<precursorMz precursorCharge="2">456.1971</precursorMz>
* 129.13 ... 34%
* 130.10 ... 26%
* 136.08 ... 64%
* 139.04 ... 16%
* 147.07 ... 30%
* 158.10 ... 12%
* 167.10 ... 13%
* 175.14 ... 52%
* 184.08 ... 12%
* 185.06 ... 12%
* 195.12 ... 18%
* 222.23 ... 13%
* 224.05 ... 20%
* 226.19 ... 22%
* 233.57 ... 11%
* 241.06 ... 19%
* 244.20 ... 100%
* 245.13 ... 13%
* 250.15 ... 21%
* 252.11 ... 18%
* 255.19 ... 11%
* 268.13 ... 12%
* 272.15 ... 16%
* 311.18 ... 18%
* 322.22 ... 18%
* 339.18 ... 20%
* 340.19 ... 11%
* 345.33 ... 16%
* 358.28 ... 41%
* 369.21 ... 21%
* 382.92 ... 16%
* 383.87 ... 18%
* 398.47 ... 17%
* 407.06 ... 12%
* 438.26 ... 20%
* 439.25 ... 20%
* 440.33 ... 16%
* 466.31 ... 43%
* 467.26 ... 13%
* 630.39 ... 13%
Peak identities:
- y1-H2O, 129.13
- y1, 147.07
- b2-H3PO4, 184.08
- y2-H2O, 226.19
- b3-H3PO4, 241.06
- y2, 244.20
- a3, 311.18
- b3-NH3, 322.22
- b3, 339.18
- y3, 345.33
- y6, 630.39
Likeliest peptide: S[Phospho]NGDLTPK (prob. 0.98)
Modifications: phosphorylation on S1
Calculated monoisotopic mass: 910.3797 Da
Explained intensity: 34%
Protein's organism: Mus musculus
Neutral mass: 910.380 Da

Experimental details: The sample is from Mus musculus. Recorded on Orbitrap Fusion Lumos. Low-resolution MS/MS; allow 0.5 m/z on fragment masses.